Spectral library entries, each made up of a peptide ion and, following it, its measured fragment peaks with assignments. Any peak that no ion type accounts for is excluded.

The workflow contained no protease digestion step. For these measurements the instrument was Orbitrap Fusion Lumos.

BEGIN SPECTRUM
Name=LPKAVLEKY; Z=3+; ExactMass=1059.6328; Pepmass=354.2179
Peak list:
136.075,843 = imm. Y | 182.080,299 = y1 | 183.148,82 = a2 | 211.143,91 = b2 | 284.196,304 = int(AVL) | 293.149,112 = y2-NH3 | 297.190,400 = int(PKA) | 299.205,151 = int(KAV)
310.175,1000 = y2 | 371.226,156 = int(LEK) | 396.259,217 = int(PKAV) | 410.274,179 = b4 | 412.293,134 = int(KAVL) | 413.237,143 = int(AVLE) | 417.240,168 = y7-NH3^2 | 421.206,272 = y3-H2O
439.217,343 = y3 | 474.283,116 = y8^2 | 481.348,256 = a5 | 509.343,266 = b5 | 552.301,285 = y4 | 638.385,238 = int(PKAVLE) | 651.371,123 = y5 | 722.404,709 = y6
850.497,525 = y7
END SPECTRUM
Conf.: confident

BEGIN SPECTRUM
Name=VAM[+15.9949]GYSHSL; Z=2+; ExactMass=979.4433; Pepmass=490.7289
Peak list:
110.071,170 = imm. H | 136.075,75 = imm. Y | 143.118,416 = a2 | 171.112,368 = b2 | 219.079,87 = int(AM[+15.9949]) | 219.133,116 = y2 | 225.097,144 = int(SH) | 254.148,41 = b3-CH4SO
318.149,36 = b3 | 338.181,53 = y3-H2O | 356.191,223 = y3 | 388.158,41 = int(YSH) | 396.669,39 = y7-H2O^2 | 425.213,60 = y4-H2O | 443.223,278 = y4 | 445.180,114 = int(GYSH)
606.284,132 = y5 | 645.296,182 = y6-H2O | 663.308,970 = y6 | 698.323,55 = b7-CH4SO | 746.345,854 = y7-CH4SO | 792.329,113 = y7-H2O | 810.342,1000 = y7 | 817.382,618 = y8-CH4SO
863.368,82 = y8-H2O | 881.380,844 = y8
END SPECTRUM
Conf.: confident

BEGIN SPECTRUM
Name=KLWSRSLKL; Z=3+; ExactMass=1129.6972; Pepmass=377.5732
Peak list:
132.102,172 = y1 | 159.091,208 = imm. W | 224.175,32 = b2-H2O | 225.159,47 = b2-NH3 | 242.186,36 = b2 | 243.170,35 = y2-NH3 | 260.196,82 = y2 | 272.175,108 = int(LW-CO)
300.170,45 = int(LW) | 430.218,39 = int(WSR) | 436.260,56 = b7^2 | 492.802,41 = y8-H2O^2 | 517.250,59 = int(WSRS) | 543.303,50 = int(LWSR) | 654.373,40 = b5-NH3 | 686.419,75 = y6-NH3
703.445,529 = y6 | 741.406,239 = b6-NH3 | 758.429,761 = b6 | 843.517,192 = a7 | 854.490,81 = b7-NH3 | 871.513,413 = b7 | 889.524,1000 = y7 | 985.585,122 = y8-NH3
1002.606,175 = y8
END SPECTRUM
Conf.: confident